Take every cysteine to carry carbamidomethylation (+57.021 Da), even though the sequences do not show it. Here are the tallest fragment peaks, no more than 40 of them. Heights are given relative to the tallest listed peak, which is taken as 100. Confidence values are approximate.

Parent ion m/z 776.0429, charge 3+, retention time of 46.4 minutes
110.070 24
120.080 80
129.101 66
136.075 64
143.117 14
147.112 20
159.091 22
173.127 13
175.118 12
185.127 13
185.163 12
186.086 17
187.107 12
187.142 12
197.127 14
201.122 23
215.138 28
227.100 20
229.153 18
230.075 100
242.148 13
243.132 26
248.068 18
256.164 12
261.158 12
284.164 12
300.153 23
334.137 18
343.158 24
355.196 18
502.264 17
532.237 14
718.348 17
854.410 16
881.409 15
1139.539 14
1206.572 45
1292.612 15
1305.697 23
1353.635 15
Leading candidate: DNIFEPEKFPDLYGDVYHK
Reliability: good, 90%
Runners-up: none found
Mods: none
Molecular formula: C109H152N24O33
Precursor error: +4.9 ppm
Explained intensity: 58%
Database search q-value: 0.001
Stretches of unproven order: D1-N2, F4-E5, P6-K8, P10-L12, G14-H18
Explained peaks:
ion	m/z
y1	147.112
y6	718.348
y7	881.409
y10	1206.572
y11	1353.635
y14++	854.410
b2	230.075
b3	343.158
y1-H2O	129.101
internal EP	227.100
internal IF	261.158
internal PEK	355.196
internal PEKF	502.264
immonium H	110.070
immonium F	120.080
immonium Y	136.075

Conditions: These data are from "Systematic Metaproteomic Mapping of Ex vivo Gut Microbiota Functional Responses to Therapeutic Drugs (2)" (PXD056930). Conditions of this sample: organism: human gut metagenome; material: feces (ex vivo cultured gut microbiota). For digestion, trypsin was used. Setup: Orbitrap Exploris 480, HCD.